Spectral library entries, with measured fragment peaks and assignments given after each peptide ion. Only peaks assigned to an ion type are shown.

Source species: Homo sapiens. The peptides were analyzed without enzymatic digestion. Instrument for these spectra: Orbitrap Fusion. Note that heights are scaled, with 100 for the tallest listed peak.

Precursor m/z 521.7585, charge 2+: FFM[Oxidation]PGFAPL
86.096 8 L/I immonium
120.081 13 F immonium
155.082 5 int(PG)
169.097 3 int(AP)
229.155 100 y2
267.150 5 a2
295.145 4 b2
300.192 20 y3
302.150 10 int(PGF)
373.187 7 int(PGFA)
378.182 4 b3-CH4SO
442.180 12 b3
449.184 2 int(FM[Oxidation]PG)
532.256 2 b5-CH4SO
596.253 3 b5
601.335 13 y6
679.325 10 b6-CH4SO
743.322 31 b6
750.361 27 b7-CH4SO
786.364 5 a7
814.359 82 b7
911.416 7 b8
1042.503 3 p
Reliability: confident